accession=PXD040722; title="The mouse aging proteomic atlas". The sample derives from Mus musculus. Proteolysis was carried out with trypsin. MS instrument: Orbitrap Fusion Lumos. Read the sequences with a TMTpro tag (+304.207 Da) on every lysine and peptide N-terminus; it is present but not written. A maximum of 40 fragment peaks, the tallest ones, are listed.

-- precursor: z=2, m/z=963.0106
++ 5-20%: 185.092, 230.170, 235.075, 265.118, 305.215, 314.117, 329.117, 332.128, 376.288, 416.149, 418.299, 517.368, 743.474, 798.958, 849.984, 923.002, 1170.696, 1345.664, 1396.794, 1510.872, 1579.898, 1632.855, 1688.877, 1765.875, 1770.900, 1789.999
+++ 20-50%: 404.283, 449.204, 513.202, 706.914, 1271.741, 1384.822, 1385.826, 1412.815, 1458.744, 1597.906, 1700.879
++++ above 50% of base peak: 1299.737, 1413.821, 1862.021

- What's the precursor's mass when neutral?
  1924.007 Da; that is (m/z − 1.00728) times 2.

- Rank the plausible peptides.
  VLSRPNAQELPSM[Oxidation]Y (confidence 99%)

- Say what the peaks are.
  y2: 329.117
y3: 416.149
y4: 513.202
b1: 404.283
b2: 517.368
b8: 1170.696
b9: 1299.737
b10: 1412.815
b10 2+: 706.914
b12 2+: 798.958
y2-CH4SO: 265.118
y4-CH4SO: 449.204
b4-NH3: 743.474
a1: 376.288
a9: 1271.741
a10: 1384.822
int(PSM[Oxidation]-H2O): 314.117
int(PSM[Oxidation]): 332.128
cleaved tag: 305.215
a10 M+1: 1385.826

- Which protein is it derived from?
  Prohibitin-2 (Phb2, O35129), residues 108 to 121.

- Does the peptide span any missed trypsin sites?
  There are none.

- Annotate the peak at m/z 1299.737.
  For m/z 1299.737, the assignment is b9: the first 9 residues (VLSRPNAQE), charge 1+.